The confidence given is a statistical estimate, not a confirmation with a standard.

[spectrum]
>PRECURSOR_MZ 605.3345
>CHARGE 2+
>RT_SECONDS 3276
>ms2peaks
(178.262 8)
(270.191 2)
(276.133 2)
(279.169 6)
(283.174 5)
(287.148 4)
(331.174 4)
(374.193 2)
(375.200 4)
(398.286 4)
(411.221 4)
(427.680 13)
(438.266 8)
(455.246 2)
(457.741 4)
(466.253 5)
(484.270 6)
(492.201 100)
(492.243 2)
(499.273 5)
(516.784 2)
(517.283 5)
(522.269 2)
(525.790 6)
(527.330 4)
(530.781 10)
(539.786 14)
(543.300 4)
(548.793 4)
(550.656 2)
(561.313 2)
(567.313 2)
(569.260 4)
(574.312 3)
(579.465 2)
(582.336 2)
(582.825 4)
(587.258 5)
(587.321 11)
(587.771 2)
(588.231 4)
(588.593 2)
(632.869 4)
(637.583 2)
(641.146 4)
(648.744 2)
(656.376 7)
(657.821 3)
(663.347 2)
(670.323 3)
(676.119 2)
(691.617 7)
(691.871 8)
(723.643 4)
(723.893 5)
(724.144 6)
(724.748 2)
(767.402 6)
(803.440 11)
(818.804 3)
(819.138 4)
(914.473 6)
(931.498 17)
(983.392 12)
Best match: RIKEEFQFL
Match probability: 0.99
Next best: -
Modified residues: none; Chemical formula: C57H88N14O15; Theoretical neutral mass: 1208.6554 Da; Error: -0.8 ppm; Explained intensity: 22%; Cleavages seen: 7 of 8; Precursor neutral mass: 1208.654 Da
Interpreted peaks: 279.17: y_2, 270.19: b_2, 398.29: b_3, 527.33: b_4, 656.38: b_5, 803.44: b_6, 931.50: b_7, 466.25: b_7^2+, 539.79: b_8^2+, 914.47: b_7-17, 457.74: b_7-17^2+, 530.78: b_8-18^2+

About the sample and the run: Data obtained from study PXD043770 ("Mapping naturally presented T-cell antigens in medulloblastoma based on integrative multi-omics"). The sample derives from Homo sapiens. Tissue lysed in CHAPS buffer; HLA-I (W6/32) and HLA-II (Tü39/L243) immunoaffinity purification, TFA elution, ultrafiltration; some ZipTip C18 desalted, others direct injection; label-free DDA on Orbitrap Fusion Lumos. The sample: material: brain tumor tissue; clinical group: medulloblastoma; extract: HLA class I immunoprecipitation (W6/32). No protease was used to prepare these peptides. Tandem mass spectra were obtained on Orbitrap Fusion Lumos by means of CID fragmentation.